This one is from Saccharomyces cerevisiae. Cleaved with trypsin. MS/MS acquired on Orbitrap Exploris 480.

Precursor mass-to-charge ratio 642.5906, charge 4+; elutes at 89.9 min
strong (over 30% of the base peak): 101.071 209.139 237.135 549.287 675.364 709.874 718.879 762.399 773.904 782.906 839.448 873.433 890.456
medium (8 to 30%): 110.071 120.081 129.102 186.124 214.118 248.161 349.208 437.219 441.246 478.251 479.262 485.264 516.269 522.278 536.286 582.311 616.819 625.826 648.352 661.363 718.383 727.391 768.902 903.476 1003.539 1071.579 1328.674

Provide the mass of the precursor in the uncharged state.
M = (m/z − 1.00728) × 4 = 2566.333 Da.

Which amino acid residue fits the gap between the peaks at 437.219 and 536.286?
Measured gap 99.067 versus residue mass 99.068: a match to valine (V).

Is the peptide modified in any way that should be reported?
Modifications to report: none.

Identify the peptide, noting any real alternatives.
1) HVEAVKDRIDSVSQLQNVAETTK (99%)

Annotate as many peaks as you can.
y2 248.16
y3 349.21
y4 478.25
y5 549.29
y6 648.35
y7 762.40
y8 890.46
y9 1003.54
b2 237.14
b4 437.22
b5 536.29
b10++ 582.31
b11++ 625.83
b12++ 675.36
b13++ 718.88
b14++ 782.91
b14+++ 522.28
b15++ 839.45
b16++ 903.48
y1-H2O 129.10
y8-NH3 873.43
b11-H2O++ 616.82
b13-H2O++ 709.87
b14-H2O++ 773.90
a2 209.14
internal NV-CO 186.12
internal NV 214.12
immonium Q 101.07
immonium H 110.07